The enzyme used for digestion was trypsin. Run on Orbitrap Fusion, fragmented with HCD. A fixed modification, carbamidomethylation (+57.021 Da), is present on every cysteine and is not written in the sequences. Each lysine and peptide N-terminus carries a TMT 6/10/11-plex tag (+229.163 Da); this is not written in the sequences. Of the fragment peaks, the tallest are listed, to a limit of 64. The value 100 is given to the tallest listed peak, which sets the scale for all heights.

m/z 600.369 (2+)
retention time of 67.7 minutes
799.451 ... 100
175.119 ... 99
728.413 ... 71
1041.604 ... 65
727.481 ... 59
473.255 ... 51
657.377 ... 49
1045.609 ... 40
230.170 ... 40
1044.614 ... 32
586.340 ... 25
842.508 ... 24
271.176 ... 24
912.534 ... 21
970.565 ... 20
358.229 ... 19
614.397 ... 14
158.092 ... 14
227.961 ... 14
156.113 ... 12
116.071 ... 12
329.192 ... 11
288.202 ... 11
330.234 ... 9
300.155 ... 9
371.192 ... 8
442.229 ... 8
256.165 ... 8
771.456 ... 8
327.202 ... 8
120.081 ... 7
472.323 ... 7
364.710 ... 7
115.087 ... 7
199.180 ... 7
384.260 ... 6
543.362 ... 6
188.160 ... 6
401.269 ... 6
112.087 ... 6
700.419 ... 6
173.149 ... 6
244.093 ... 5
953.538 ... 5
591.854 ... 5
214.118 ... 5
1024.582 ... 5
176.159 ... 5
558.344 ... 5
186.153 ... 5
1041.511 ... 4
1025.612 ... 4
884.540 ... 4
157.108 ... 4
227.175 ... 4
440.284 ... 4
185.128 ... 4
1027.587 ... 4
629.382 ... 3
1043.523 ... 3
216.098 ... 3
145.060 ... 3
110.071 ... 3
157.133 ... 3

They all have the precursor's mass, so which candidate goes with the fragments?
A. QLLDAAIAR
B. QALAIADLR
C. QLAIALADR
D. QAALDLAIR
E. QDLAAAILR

Final answer: E, QDLAAAILR. Matched b and y fragment ions: 4 for A, 6 for B, 4 for C, 8 for D and 15 for E.

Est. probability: 0.99
Peak assignments:
112.087 imm(R-NH3)
157.108 y1-H2O
157.133 internal-LA-CO
158.092 y1-NH3
175.119 y1
185.128 internal-LA
199.180 internal-IL-CO
214.118 internal-AAA
227.175 internal-IL
230.170 intact tag
256.165 internal-LAA
271.176 y2-NH3
288.202 y2
300.155 internal-DLA
327.202 internal-LAAA
330.234 a1
358.229 b1
371.192 internal-DLAA
384.260 y3-NH3
472.323 y4
473.255 b2
543.362 y5
558.344 a3
586.340 b3
591.854 p-NH3++
614.397 y6
629.382 a4
657.377 b4
700.419 a5
727.481 y7
728.413 b5
771.456 a6
799.451 b6
842.508 y8
884.540 a7
912.534 b7
1025.612 b8